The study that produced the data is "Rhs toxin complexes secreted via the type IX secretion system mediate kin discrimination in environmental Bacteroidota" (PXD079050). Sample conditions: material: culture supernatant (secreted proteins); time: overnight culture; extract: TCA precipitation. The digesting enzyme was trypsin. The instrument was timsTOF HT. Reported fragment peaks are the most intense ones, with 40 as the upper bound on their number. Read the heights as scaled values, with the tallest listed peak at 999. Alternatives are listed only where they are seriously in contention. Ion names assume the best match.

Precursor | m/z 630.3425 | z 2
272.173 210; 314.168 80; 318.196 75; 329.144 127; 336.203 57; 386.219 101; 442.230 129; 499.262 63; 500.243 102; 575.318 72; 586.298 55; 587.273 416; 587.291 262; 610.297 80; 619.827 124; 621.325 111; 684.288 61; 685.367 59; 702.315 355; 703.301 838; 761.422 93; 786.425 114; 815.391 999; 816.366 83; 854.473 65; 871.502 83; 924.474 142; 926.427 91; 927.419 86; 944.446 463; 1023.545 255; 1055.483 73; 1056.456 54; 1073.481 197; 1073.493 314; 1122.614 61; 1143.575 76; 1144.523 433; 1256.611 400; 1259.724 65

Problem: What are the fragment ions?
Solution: b3-H2O 318.196 | b3 336.203 | b4 499.262 | y5 575.318 | b5 586.298 | parent-H2O++ 621.325 | b6 685.367 | y7 761.422 | b7 786.425 | y8 924.474 | y9 1023.545 | y10 1122.614

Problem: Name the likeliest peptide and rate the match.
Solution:
#1 HVVYSVTVNNK: 99%

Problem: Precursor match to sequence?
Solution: Calculated m/z: 630.3408; error: +2.7 ppm.

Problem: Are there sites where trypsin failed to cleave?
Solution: It has none.

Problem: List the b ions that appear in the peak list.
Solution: b3, b4, b5, b6 and b7.

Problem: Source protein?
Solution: Uncharacterized protein (D1631_15785, A0A3M7TIB7), residues 98 to 108 (other genes whose proteins hold it: 1).